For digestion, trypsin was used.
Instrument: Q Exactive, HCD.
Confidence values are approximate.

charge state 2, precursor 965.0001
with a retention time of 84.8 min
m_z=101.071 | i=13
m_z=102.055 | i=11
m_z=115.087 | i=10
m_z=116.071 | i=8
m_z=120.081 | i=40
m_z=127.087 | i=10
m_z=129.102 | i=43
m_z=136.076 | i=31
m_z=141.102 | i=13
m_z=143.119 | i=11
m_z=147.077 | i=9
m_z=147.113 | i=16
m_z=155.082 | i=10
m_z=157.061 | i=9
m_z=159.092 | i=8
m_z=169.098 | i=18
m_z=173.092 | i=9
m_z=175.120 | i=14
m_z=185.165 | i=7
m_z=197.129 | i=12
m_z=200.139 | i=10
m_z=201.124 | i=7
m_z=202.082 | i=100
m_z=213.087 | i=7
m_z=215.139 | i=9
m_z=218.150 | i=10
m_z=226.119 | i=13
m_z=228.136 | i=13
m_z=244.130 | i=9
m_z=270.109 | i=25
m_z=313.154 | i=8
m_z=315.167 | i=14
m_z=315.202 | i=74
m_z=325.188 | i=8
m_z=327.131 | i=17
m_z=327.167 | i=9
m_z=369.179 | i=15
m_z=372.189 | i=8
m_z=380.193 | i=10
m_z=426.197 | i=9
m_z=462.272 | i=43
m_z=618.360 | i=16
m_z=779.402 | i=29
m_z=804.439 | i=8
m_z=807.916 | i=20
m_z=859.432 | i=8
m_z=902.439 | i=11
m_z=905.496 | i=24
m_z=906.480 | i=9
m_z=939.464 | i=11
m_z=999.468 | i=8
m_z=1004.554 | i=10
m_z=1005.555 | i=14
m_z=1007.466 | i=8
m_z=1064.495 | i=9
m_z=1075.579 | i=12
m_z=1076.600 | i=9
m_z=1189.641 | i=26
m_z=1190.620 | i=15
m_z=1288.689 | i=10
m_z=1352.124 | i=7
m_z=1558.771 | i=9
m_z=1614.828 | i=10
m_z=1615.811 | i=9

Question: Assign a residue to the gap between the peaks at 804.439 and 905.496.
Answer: A residue mass of 101.048, that of threonine (T), matches the observed gap of 101.057.

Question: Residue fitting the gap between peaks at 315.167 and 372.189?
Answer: Observed difference: 57.022. Matching residue: glycine (G). Residue mass: 57.021.

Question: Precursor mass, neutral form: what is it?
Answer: With 1.00728 as the proton mass, (m/z − 1.00728) × 2 = 1927.986 Da.

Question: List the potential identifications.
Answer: SNIGPGDVNAVTWGVFPAK [almost certain]

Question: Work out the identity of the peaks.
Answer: 120.081 -> immonium F | 127.087 -> internal-GP-28 | 129.102 -> y1-18 | 141.102 -> internal-PA-28 | 147.113 -> y1 | 155.082 -> internal-GP | 159.092 -> immonium W | 169.098 -> internal-PA | 200.139 -> y2-18 | 201.124 -> y2-17 | 202.082 -> b2 | 218.150 -> y2 | 228.136 -> internal-NI | 270.109 -> internal-PGD | 315.167 -> b3 | 315.202 -> y3 | 325.188 -> internal-IGPG | 327.131 -> internal-GPGD | 369.179 -> internal-PGDV | 372.189 -> b4 | 462.272 -> y4 | 618.360 -> y6 | 779.402 -> y15^2 | 804.439 -> y7 | 807.916 -> y16^2 | 905.496 -> y8 | 1004.554 -> y9 | 1007.466 -> b11-17 | 1075.579 -> y10 | 1189.641 -> y11 | 1288.689 -> y12 | 1614.828 -> y16